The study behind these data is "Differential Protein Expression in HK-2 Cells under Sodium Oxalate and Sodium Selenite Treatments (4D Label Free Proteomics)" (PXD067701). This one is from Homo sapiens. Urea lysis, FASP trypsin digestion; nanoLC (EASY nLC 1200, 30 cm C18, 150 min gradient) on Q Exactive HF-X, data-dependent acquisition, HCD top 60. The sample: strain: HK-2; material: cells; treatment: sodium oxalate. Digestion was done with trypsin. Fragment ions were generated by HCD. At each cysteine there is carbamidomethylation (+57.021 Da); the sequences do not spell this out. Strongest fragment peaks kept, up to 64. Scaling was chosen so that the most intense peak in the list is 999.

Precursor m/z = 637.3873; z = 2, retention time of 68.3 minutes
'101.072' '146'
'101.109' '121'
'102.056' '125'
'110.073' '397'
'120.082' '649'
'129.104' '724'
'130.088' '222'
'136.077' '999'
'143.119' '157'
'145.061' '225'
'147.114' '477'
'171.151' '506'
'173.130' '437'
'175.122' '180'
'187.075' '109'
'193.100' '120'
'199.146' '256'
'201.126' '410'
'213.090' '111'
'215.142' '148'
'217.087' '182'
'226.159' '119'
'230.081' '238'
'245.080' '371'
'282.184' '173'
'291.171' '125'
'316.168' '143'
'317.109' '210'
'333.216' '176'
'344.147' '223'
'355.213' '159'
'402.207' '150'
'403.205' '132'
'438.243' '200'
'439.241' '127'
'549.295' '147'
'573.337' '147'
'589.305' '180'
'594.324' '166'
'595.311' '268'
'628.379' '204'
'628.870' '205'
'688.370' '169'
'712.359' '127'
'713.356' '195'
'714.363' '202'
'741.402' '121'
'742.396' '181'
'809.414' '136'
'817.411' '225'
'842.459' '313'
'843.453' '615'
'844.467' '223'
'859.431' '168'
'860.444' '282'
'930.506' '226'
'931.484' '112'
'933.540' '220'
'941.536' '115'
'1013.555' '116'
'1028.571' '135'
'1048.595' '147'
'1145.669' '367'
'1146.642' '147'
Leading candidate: KPDIFQLVSVK
Confidence: very strong, 98%
Alternatives: n/a
Mods: none
Theoretical neutral mass: 1272.7442 Da
Share of listed intensity explained: 27%
Protein match: WD repeat-containing protein 75 (WDR75, Q8IWA0)
Cleavage: one end was not made by the enzyme
Matched peaks: Imm-Q = 101.072; a1 = 101.109; Imm-F = 120.082; y1-H2O = 129.104; y1-NH3 = 130.088; y1 = 147.114; b2 = 226.159; y3 = 333.216; y10^2+ = 573.337; prec-H2O^2+ = 628.379; prec-NH3^2+ = 628.870; b6-NH3 = 712.359; b8 = 941.536; b9 = 1028.571; y9 = 1048.595; y10 = 1145.669